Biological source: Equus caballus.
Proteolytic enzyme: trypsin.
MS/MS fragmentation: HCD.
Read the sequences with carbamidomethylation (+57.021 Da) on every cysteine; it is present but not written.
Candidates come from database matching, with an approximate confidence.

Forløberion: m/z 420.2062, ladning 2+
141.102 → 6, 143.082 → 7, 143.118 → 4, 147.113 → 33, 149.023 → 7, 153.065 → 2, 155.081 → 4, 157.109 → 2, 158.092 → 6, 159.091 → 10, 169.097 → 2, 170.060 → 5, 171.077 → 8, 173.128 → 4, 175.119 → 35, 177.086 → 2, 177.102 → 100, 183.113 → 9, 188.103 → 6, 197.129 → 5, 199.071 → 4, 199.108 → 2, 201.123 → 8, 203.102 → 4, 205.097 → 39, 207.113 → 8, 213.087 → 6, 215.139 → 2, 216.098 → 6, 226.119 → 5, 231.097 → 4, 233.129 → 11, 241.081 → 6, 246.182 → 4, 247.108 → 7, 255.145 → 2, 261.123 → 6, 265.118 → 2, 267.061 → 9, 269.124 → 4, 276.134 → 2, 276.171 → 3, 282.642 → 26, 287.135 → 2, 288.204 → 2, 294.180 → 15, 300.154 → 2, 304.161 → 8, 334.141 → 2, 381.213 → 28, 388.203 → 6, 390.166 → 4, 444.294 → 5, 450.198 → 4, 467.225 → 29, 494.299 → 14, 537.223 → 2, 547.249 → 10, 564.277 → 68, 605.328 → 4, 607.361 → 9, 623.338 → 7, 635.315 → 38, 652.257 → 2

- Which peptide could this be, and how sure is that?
  GFAPYER (prob. 0.98)

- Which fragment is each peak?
  141.102	int(AP-CO)
157.109	y1-H2O
158.092	y1-NH3
169.097	int(AP)
175.119	y1
177.102	a2
205.097	b2
233.129	int(PY-CO)
261.123	int(PY)
276.134	b3
282.642	y4 2+
287.135	y2-NH3
304.161	y2
390.166	int(PYE)
450.198	y3-NH3
467.225	y3
547.249	y4-NH3
564.277	y4
635.315	y5

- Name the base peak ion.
  m/z 177.102 is assigned as a2, that is, the first 2 residues (GF), charge 1+, minus CO.

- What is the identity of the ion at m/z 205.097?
  m/z 205.097 corresponds to b2, i.e. the first 2 residues (GF), charge 1+.